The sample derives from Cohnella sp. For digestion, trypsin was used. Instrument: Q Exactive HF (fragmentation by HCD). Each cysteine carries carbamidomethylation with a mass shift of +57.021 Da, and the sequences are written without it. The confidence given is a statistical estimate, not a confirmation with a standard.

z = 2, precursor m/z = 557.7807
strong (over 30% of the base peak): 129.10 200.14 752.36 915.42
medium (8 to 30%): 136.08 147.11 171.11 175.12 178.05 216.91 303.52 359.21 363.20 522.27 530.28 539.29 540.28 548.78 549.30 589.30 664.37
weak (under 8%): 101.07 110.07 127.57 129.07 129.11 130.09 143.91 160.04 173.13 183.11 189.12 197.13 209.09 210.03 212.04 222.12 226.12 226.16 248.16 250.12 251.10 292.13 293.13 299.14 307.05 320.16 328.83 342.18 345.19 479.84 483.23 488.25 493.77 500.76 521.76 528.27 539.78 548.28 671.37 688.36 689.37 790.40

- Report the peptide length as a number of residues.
  9 residues in total.

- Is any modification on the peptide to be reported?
  No, there is none to report.

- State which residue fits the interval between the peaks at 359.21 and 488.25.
  The separation is 129.04, consistent with glutamate (E) at residue mass 129.04.

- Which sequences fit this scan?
  AKYYTEPSR
Match confidence: 0.99

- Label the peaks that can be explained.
  - Imm-R, 129.11
- Imm-Y, 136.08
- y1, 175.12
- b2-NH3, 183.11
- b2, 200.14
- y3-NH3, 342.18
- b3-H2O, 345.19
- y3, 359.21
- b3, 363.20
- y4, 488.25
- y8 2+, 522.27
- precursor-H2O 2+, 548.78
- y5, 589.30
- y6, 752.36
- y7, 915.42

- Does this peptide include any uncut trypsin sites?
  1 found, after K2.

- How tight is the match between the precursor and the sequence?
  The error is +1.2 ppm relative to the theoretical m/z of 557.7800.

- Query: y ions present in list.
  y1, y3, y4, y5, y6, y7 and y8.